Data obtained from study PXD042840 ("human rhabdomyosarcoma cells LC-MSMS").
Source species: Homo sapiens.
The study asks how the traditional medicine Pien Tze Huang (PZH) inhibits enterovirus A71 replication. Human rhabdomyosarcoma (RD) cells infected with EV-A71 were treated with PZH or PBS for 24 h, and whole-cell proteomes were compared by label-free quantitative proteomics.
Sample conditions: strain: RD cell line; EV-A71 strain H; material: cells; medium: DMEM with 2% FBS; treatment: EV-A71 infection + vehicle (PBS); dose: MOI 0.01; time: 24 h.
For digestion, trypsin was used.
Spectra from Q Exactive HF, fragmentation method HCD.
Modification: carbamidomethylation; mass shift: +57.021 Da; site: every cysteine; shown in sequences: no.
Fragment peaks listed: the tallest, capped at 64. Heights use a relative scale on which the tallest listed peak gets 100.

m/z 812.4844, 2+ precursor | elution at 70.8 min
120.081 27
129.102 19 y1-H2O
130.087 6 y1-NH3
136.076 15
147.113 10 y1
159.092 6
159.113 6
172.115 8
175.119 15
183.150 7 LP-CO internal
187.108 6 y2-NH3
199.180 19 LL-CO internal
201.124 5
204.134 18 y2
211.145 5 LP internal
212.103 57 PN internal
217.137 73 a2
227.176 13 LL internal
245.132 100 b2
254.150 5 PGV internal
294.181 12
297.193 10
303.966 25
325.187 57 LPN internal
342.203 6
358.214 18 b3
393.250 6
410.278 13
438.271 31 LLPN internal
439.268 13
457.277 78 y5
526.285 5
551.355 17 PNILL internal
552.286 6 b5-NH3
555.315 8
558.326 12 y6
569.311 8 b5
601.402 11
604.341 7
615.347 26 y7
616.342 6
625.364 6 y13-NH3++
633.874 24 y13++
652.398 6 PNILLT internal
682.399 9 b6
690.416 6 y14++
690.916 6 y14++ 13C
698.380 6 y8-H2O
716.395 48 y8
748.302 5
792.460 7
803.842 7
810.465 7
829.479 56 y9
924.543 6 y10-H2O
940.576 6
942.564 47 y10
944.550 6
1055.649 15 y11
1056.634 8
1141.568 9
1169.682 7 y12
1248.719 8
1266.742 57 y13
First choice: MLLPNILLTGTPGVGK [99%]
Elemental formula: C74H130N18O20S; Intensity explained: 77%; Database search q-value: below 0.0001; Precursor neutral mass: 1622.954 Da